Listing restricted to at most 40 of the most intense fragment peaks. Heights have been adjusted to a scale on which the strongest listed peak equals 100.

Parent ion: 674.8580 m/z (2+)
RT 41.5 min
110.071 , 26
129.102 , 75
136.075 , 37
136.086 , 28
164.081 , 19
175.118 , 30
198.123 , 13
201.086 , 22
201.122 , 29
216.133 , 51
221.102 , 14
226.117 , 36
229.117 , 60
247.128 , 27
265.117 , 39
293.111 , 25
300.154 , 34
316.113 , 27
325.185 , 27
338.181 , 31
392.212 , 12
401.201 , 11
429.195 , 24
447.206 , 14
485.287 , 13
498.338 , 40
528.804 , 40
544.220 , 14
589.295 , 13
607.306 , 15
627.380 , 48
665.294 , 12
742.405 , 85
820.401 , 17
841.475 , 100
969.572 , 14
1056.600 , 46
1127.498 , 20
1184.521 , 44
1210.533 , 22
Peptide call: YESKVDEPIIR
Confidence in the match: 99%
Modified residues: none; Molecular formula: C60H97N15O20; Theoretical neutral mass: 1347.7034 Da; Intensity explained: 49%; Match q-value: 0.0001; Species: Vibrio cholerae; Neutral mass: 1347.701 Da; Residues whose order the peaks leave open: Y1-E2, P8-I10
Identified fragments: Imm-Y = 136.075 | y1 = 175.118 | int(SK-H2O) = 198.123 | int(SK) = 216.133 | a2 = 265.117 | b2 = 293.111 | y8(2+) = 485.287 | y4 = 498.338 | y9(2+) = 528.804 | b5-H2O = 589.295 | b5 = 607.306 | y5 = 627.380 | y6 = 742.405 | y7 = 841.475 | y8 = 969.572 | y9 = 1056.600

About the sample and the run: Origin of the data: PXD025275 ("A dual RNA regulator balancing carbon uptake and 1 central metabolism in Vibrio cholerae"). Species: Vibrio cholerae O1 biovar El Tor str. N16961. The digest was prepared with trypsin. How were the spectra acquired? On Q Exactive Plus, using HCD.